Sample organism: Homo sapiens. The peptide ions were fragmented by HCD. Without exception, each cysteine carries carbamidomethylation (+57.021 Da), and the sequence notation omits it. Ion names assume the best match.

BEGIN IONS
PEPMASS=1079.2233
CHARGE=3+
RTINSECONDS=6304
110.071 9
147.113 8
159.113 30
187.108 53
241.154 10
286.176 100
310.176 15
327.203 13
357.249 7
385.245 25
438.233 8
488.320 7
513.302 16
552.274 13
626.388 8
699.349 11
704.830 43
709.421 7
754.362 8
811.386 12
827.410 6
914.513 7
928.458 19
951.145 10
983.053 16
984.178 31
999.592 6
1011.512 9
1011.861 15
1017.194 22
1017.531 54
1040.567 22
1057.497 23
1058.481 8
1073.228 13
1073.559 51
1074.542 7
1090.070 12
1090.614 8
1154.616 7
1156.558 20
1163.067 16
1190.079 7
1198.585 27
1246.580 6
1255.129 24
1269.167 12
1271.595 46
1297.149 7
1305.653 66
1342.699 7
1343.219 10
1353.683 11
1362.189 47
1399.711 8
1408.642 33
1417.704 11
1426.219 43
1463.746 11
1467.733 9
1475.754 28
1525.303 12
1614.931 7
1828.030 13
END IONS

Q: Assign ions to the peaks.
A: 286.176 (b3) | 1305.653 (y22²⁺) | 1017.531 (y26³⁺ iso1) | 187.108 (b2) | 1073.559 (precursor-NH3³⁺) | 1362.189 (y23²⁺) | 1271.595 (y10) | 1426.219 (y24²⁺) | 704.830 (y11²⁺) | 1408.642 (y11) | 984.178 (y25³⁺) | 159.113 (a2) | 1475.754 (y25²⁺) | 1198.585 (y20²⁺) | 385.245 (b4) | 1255.129 (y21²⁺) | 1057.497 (y8) | 1017.194 (y26³⁺) | 1040.567 (b19²⁺) | 1156.558 (y9) | 928.458 (y7) | 1163.067 (y19²⁺) | 983.053 (b18²⁺) | 513.302 (b5) | 310.176 (y2) | 552.274 (y4) | 1073.228 (precursor-H2O³⁺) | 1828.030 (b17) | 327.203 (int(VVQ)) | 1269.167 (b23²⁺) | 1525.303 (y26²⁺) | 811.386 (y13²⁺) | 1417.704 (y24-NH3²⁺) | 699.349 (y5) | 1353.683 (y23-NH3²⁺) | 1463.746 (b26²⁺) | 110.071 (imm H) | 626.388 (b6) | 754.362 (y12²⁺) | 147.113 (y1) | 1399.711 (b25²⁺) | 438.233 (y3) | 1154.616 (b21²⁺) | 357.249 (a4) | 1614.931 (b15) | 1297.149 (y22-NH3²⁺) | 1190.079 (y20-NH3²⁺) | 914.513 (b17²⁺) | 1342.699 (b24²⁺) | 709.421 (b7-H2O) | 827.410 (y6)

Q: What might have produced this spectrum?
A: SVVVQLTLAFREGTINVHDVETQFNQYK (0.90)